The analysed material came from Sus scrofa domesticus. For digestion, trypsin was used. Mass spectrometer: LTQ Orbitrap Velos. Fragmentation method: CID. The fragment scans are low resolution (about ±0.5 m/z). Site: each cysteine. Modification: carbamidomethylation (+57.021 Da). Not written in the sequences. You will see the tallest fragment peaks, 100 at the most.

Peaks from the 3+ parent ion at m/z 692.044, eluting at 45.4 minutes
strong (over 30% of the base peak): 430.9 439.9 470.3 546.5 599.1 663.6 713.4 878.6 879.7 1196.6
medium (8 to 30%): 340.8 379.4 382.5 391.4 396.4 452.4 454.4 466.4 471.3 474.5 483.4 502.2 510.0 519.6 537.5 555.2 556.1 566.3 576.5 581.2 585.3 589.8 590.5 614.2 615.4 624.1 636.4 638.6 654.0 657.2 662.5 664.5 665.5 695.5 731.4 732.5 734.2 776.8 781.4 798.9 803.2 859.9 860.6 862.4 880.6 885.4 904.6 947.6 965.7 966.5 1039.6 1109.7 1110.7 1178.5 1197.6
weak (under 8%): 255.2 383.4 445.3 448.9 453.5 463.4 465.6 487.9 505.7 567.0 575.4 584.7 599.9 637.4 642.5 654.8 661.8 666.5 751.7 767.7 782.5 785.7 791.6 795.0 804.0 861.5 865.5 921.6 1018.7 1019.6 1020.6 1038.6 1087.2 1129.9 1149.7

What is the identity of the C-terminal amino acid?
The residue is arginine (R).

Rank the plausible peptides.
ESVEKSAPPLASPTPIPTPR
Conf.: 99%

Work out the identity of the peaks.
255.2,y2-17
340.8,y6^2
391.4,y7^2
439.9,y8^2
445.3,b4
452.4,y4-18
463.4,b9^2
470.3,y4
471.3,y4+i
483.4,y9^2
546.5,b11-18^2
575.4,y11^2
599.1,b12^2
624.1,y12^2
638.6,b13-18^2
662.5,y6-18
713.4,b7-18
731.4,b7
732.5,b7+i
751.7,y15^2
781.4,y7
782.5,y7+i
803.2,b16^2
860.6,y8-18
878.6,y8
879.7,y8+i
947.6,y9-18
965.7,y9
966.5,y9+i
1020.6,b10-18
1038.6,b10
1109.7,b11
1110.7,b11+i
1149.7,y11
1196.6,b12
1197.6,b12+i

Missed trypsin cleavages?
1 missed, following K5.